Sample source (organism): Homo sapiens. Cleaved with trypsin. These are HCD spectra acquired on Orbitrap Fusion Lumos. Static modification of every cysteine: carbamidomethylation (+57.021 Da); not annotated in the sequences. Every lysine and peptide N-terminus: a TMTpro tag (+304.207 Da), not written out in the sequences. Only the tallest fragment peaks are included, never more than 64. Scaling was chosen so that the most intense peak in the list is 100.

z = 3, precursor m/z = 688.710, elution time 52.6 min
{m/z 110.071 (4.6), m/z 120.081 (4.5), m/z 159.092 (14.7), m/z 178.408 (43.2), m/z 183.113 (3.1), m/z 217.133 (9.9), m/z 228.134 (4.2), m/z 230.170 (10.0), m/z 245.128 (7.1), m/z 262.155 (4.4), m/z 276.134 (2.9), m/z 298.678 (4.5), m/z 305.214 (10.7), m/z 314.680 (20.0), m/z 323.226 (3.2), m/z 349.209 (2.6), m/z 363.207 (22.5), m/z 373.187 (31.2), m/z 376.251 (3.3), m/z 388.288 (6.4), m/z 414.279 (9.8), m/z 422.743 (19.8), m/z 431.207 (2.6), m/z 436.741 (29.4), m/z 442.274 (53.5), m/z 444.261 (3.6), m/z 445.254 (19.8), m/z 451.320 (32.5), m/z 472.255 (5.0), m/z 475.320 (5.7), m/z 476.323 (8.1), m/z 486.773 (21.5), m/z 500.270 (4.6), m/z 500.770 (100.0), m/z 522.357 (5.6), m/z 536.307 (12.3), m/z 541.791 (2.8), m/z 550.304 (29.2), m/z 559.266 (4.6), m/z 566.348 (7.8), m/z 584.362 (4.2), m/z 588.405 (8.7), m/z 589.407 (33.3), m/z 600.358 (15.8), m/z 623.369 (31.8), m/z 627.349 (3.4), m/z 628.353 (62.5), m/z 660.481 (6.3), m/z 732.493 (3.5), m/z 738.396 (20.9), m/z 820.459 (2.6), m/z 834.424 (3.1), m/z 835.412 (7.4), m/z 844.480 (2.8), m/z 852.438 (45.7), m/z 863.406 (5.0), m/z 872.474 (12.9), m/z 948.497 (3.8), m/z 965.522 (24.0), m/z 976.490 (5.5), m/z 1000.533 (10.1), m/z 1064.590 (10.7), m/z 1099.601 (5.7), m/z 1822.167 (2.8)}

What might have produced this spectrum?
HWPFQVINDGDK (99%)

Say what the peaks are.
- Imm-H, 110.07
- Imm-F, 120.08
- Imm-W, 159.09
- PF-28 internal, 217.13
- QV internal, 228.13
- PF internal, 245.13
- FQ internal, 276.13
- intact tag, 305.21
- b2^2, 314.68
- b3^2, 363.21
- PFQ internal, 373.19
- a1, 414.28
- WPF internal, 431.21
- b4^2, 436.74
- b1, 442.27
- y1, 451.32
- PFQV internal, 472.26
- b5^2, 500.77
- b6-17^2, 541.79
- b6^2, 550.30
- WPFQ internal, 559.27
- y2, 566.35
- a2, 600.36
- y3, 623.37
- b2, 628.35
- y4, 738.40
- y5-18, 834.42
- y5-17, 835.41
- a4, 844.48
- y5, 852.44
- b4, 872.47
- y6-17, 948.50
- y6, 965.52
- b5, 1000.53
- y7, 1064.59
- b6, 1099.60

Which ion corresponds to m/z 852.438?
The ion y5 gives the peak at m/z 852.438; it corresponds to the last 5 residues (NDGDK), charge 1+.

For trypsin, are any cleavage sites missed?
It has none.